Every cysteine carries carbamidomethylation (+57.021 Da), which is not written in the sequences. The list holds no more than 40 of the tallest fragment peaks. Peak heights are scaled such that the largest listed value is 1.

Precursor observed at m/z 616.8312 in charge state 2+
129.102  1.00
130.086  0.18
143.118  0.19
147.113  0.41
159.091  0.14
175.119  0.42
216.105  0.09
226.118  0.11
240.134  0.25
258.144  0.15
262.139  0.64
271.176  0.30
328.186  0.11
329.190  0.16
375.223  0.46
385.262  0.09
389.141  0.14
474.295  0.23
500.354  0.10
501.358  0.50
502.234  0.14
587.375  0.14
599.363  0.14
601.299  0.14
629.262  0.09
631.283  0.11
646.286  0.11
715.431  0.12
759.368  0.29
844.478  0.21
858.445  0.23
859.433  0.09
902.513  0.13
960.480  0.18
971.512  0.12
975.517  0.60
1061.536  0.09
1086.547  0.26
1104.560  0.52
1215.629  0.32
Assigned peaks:
y1	147.113
y2	262.139
y3	375.223
y4	474.295
y5	587.375
y6	715.431
y7	844.478
y8	975.517
y9	1104.560
b2	258.144
b5	646.286
b6	759.368
b7	858.445
b8	971.512
b9	1086.547
y1-H2O	129.102
y1-NH3	130.086
b2-H2O	240.134
b5-NH3	629.262
VLD internal	328.186
MEQL internal	502.234
First choice: KEMEQLVLDK
Match confidence: almost certain
Modifications: none; Chemical formula: C53H93N13O18S; Calculated monoisotopic mass: 1231.6482 Da; Precursor error: -0.3 ppm; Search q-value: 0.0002; Precursor neutral mass: 1231.648 Da; Order not fixed by the main ion series: none

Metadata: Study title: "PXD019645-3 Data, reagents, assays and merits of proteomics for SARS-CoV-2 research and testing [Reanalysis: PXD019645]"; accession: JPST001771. Sample conditions: material: cells. The sample was digested using trypsin. Data were collected on Orbitrap Fusion Lumos.